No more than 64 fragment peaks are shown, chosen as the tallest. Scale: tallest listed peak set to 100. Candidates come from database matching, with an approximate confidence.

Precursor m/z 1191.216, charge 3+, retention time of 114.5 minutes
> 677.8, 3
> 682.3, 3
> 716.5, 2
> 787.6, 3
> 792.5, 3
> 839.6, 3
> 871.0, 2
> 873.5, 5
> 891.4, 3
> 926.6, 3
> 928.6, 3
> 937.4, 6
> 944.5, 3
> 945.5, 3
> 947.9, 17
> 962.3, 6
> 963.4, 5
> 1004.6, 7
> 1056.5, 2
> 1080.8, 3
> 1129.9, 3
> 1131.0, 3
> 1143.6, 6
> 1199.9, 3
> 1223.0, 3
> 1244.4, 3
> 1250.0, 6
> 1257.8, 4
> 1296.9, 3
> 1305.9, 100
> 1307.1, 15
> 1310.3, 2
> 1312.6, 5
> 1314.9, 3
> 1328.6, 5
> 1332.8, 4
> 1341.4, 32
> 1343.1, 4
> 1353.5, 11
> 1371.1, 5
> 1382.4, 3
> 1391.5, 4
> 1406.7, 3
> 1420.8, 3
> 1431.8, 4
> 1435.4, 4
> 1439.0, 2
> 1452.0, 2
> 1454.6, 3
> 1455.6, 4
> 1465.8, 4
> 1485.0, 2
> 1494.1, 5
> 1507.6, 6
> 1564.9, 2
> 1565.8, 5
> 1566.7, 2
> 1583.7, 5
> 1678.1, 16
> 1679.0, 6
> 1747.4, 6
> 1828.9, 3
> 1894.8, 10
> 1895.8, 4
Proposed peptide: C[+57.0215]SGTEASVVAPPPVVLLPDVETPSEEDC[+57.0215]MFGN[-17.0265]GK, probability 0.30
Measured neutral mass: 3570.626 Da
Ion assignments:
1353.5 y12
1454.6 y13
1894.8 y17
947.9 y17(2+)
1004.6 y18(2+)
1305.9 y24(2+)
1341.4 y25(2+)
891.4 b9
962.3 b10
1564.9 b16
1678.1 b17
839.6 b17(2+)
873.5 b9-H2O
944.5 b10-H2O
963.4 b10 isotope
1455.6 y13 isotope
1679.0 b17 isotope
1895.8 y17 isotope

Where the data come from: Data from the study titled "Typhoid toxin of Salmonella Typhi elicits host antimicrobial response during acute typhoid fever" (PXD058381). The sample under study is from Homo sapiens. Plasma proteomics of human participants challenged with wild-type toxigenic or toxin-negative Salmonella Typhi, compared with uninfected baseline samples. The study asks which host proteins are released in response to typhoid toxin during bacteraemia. Conditions of this sample: material: blood plasma, immunodepleted of 14 abundant proteins. The peptides result from digestion with trypsin. Fragment spectra were generated by CID and measured on LTQ Orbitrap Elite. Fragments were measured at unit resolution, so match them within 0.5 m/z.